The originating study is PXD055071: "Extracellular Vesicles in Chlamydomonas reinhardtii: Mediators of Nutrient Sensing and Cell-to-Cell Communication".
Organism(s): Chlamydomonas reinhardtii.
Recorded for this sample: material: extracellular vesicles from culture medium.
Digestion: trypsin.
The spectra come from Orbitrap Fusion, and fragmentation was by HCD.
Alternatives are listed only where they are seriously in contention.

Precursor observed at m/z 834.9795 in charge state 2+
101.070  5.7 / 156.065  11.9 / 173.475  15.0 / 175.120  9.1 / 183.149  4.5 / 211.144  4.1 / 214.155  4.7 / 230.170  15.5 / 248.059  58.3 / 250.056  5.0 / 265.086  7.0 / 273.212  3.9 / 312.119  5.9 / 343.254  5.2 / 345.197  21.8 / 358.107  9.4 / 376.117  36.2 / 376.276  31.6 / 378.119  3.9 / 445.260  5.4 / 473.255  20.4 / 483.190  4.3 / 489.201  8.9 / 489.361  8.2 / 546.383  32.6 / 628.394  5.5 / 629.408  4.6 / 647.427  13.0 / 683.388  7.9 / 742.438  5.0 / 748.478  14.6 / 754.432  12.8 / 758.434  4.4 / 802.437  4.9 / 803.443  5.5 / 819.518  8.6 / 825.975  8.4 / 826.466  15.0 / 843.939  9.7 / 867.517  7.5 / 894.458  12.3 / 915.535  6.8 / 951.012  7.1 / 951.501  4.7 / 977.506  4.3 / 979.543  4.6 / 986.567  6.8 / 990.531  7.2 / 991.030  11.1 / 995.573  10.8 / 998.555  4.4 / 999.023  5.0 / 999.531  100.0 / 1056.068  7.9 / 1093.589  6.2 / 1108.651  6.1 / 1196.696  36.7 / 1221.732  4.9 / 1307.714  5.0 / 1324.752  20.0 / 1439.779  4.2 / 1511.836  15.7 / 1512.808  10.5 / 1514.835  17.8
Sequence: (tmt)-DQPIALQLLGSER
Assignment confidence: confident
Modified residues: a TMT 6/10/11-plex tag on the N-terminus
Chemical formula: C70[13C]4H126N19[15N]O23
Theoretical neutral mass: 1667.9409 Da
Mass error: +2.1 ppm
Bonds covered: 9 of 12
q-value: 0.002
Protein: malate dehydrogenase (NADP(+)) (NADP-mdh, Q9FNS5)
Residues: 99-111
Identified fragments:
m/z 175.12: y1
m/z 802.44: y7
m/z 915.54: y8
m/z 986.57: y9
m/z 1196.70: y11
m/z 1324.75: y12
m/z 345.20: b1
m/z 473.26: b2
m/z 683.39: b4
m/z 754.43: b5
m/z 867.52: b6
m/z 995.57: b7
m/z 1108.65: b8
m/z 1221.73: b9
m/z 1307.71: y12-NH3
m/z 445.26: a2
m/z 825.98: precursor-H2O(2+)
m/z 826.47: precursor-NH3(2+)
m/z 101.07: imm. Q
m/z 230.17: cleaved tag